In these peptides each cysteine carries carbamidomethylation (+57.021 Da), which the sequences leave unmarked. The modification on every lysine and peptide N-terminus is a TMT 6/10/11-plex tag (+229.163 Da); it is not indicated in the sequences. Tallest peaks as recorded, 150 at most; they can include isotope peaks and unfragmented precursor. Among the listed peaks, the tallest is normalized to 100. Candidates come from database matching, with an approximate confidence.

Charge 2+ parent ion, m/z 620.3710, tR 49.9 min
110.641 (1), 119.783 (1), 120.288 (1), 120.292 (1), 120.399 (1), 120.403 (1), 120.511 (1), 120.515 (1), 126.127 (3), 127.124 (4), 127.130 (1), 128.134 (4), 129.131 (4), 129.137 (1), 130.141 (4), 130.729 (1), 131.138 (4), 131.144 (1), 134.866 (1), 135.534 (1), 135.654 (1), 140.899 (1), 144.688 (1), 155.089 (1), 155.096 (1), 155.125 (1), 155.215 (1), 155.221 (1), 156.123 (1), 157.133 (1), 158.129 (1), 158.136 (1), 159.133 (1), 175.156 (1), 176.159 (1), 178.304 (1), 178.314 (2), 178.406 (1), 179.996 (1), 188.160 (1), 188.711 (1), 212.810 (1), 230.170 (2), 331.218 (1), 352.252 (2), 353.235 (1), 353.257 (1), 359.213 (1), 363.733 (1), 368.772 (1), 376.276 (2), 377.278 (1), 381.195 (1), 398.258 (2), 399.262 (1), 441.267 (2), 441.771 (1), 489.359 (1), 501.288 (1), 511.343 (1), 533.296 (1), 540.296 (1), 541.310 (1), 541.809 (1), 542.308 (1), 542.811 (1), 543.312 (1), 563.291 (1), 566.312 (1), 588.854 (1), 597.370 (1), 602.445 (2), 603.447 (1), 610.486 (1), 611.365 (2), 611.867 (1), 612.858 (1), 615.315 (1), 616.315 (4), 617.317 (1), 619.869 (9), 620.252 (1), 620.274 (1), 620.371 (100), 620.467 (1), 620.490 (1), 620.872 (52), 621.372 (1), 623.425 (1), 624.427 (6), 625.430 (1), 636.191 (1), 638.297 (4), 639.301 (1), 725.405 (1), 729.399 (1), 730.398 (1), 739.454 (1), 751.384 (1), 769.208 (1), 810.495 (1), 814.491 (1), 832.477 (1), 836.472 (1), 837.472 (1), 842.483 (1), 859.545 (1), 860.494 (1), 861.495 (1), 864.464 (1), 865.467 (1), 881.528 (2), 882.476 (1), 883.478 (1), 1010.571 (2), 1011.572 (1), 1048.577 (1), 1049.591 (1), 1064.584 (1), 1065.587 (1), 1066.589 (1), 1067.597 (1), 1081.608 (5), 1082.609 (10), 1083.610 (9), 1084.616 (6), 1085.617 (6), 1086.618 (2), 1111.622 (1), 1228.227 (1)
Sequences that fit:
1. EAADLIK plus a sodium ion in place of a proton (+21.982 Da), site not determined: 90%
Measured neutral mass: 1238.727 Da
Ions assigned:
620.371: prec++
620.872: prec++ M+1
128.134: reporter ion
130.141: reporter ion
131.138: reporter ion
129.131: reporter ion
127.124: reporter ion
638.297: b4
126.127: reporter ion
230.170: cleaved tag
602.445: y3
376.276: y1
441.267: y6++
881.528: y6
611.365: prec-H2O++
611.867: prec-H2O++ M+1
836.472: a6
359.213: b1
639.301: b4 M+1
603.447: y3 M+1
864.464: b6
331.218: a1
441.771: y6++ M+1
837.472: a6 M+1
129.137: reporter ion
751.384: b5
489.359: y2
127.130: reporter ion
501.288: b3
810.495: y5
377.278: y1 M+1
865.467: b6 M+1
739.454: y4
621.372: prec++ M+2
131.144: reporter ion

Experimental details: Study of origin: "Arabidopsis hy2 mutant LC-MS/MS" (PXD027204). Biological source: Arabidopsis thaliana. Sample conditions: strain: Col-4; material: seedlings; genotype: wild type; medium: half-strength Murashige and Skoog, 1% sucrose, agar; fraction: 5. Proteolysis was carried out with trypsin. Fragmentation by HCD; spectra measured on Orbitrap Fusion Lumos.